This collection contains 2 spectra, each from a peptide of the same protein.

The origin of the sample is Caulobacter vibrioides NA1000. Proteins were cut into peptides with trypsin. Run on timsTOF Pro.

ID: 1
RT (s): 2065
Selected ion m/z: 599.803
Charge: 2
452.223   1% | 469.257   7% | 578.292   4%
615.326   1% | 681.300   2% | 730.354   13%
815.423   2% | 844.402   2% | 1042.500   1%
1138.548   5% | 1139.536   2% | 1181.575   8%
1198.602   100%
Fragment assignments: 469.257 -> y3 +FFR, 844.402 -> y6 +PYD, 1042.500 -> y8 +PT, 615.326 -> b5, 730.354 -> b6 +D, 1198.602 -> p
Peptide: RPTPYDFFR 0.99

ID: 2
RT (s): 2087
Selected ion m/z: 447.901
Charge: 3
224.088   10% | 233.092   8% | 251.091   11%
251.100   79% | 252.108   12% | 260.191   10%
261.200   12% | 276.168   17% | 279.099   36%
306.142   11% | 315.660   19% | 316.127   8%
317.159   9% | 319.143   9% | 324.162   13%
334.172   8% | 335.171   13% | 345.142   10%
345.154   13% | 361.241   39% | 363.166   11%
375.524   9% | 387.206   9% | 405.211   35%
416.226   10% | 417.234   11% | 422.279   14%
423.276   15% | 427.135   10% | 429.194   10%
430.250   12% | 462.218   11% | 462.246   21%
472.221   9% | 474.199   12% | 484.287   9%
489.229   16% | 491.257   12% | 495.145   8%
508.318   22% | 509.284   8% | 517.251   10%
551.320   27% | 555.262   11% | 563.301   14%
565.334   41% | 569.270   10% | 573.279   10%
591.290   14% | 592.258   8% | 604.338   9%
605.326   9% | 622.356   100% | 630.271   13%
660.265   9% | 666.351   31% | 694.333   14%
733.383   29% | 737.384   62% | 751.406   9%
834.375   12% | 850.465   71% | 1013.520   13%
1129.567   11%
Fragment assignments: 361.241 -> y3 +TIK, 508.318 -> y4 +F, 565.334 -> y5 +G, 622.356 -> y6 +G, 751.406 -> y7 +E, 276.168 -> b2 +FK, 405.211 -> b3 +E, 591.290 -> b4 +W, 834.375 -> b7 +EGG, 604.338 -> y6-H2O, 605.326 -> y6-NH3, 733.383 -> y7-H2O, 387.206 -> b3-H2O, 573.279 -> b4-H2O, 306.142 -> internal GFT, 363.166 -> internal GGFT
Peptide: FKEWEGGFTIK 0.99
Likely interfering peptide: IVDYLADEFKK [z=3] - 551.320 -> y4, 737.384 -> y6, 850.465 -> y7, 1013.520 -> y8

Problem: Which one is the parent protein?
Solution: Membrane alanine aminopeptidase (CCNA_01202, A0A0H3C5Y0).

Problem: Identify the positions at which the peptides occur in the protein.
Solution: FKEWEGGFTIK (141-151), RPTPYDFFR (560-568).

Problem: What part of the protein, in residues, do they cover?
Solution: A total of 20 of 807 residues (2%).